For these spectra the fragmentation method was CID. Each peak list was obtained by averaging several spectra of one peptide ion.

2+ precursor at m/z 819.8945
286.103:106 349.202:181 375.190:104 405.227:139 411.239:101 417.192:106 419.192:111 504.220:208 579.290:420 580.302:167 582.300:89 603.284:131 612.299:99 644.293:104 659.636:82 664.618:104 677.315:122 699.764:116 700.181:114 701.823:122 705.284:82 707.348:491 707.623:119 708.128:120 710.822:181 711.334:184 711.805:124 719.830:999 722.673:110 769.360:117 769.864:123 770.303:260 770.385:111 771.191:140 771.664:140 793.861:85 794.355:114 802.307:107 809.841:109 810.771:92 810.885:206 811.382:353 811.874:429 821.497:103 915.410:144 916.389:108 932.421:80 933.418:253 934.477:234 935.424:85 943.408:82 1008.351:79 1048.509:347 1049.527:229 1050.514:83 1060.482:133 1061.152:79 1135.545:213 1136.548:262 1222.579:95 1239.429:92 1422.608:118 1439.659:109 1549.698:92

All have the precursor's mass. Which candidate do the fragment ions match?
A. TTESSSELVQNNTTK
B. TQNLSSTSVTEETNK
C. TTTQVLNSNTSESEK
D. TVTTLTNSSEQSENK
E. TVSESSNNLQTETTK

E = TVSESSNNLQTETTK. Number of matched b and y ions: 3 for A, 1 for B, 2 for C, 2 for D and 14 for E.

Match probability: 99%
Fragment ions: {"349.202": "y3", "417.192": "b4", "504.220": "b5", "579.290": "y5", "580.302": "y5 M+1", "603.284": "y11-NH3^2", "705.284": "b7", "707.348": "y6", "710.822": "y13-H2O^2", "711.334": "y13-H2O^2 M+1", "719.830": "y13^2", "769.360": "y14^2", "769.864": "y14^2 M+1", "802.307": "b8-NH3", "810.885": "precursor-H2O^2", "811.382": "precursor-NH3^2", "811.874": "precursor-NH3^2 M+1", "915.410": "b9-NH3", "932.421": "b9", "934.477": "y8", "1048.509": "y9", "1049.527": "y9 M+1", "1050.514": "y9 M+2", "1060.482": "b10", "1135.545": "y10", "1136.548": "y10 M+1", "1222.579": "y11"}